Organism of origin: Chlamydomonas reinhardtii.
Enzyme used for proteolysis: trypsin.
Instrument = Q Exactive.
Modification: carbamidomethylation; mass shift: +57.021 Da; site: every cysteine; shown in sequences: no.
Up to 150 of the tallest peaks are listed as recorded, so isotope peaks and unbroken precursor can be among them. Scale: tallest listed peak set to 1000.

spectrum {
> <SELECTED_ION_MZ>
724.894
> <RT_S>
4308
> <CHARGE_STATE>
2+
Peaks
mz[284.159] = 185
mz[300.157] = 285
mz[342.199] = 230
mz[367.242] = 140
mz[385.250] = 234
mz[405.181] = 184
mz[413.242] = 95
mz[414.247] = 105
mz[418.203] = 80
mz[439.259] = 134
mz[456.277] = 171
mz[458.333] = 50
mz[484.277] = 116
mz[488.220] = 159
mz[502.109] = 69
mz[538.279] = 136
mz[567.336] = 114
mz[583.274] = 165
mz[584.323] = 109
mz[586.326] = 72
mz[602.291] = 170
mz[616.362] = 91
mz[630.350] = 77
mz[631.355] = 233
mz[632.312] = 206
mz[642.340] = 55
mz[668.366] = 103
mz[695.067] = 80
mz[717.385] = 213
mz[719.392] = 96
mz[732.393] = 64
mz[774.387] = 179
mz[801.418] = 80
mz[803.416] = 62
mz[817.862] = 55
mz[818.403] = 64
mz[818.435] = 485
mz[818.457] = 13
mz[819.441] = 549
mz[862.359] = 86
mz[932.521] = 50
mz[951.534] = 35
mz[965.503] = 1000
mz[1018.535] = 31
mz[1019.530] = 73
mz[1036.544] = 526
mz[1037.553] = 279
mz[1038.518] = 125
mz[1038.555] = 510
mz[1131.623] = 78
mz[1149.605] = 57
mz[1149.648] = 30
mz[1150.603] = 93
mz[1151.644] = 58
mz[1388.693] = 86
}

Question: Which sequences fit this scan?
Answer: ADLLAFTSLVENR (99%)

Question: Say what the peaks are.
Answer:
ion	m/z
y8	965.503
b8	819.441
y9	1036.544
y7	818.435
b3	300.157
y9+i	1037.553
b6	631.355
y6	717.385
b5	484.277
b4	413.242
y3	418.203
b8-H2O	801.418
y10-H2O	1131.623
y5	630.350
y9-NH3	1019.530
b7	732.393
y10	1149.605
b9	932.521
y9-H2O	1018.535

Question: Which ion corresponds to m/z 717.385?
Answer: The m/z 717.385 peak is y6, meaning the last 6 residues (SLVENR), charge 1+.

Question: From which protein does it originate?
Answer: Metaxin (CHLRE_03g177900v5, A0A2K3DXJ3), residues 98 to 110.

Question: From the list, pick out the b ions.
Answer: b3, b4, b5, b6, b7, b8 and b9.

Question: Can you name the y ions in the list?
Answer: y3, y5, y6, y7, y8, y9 and y10.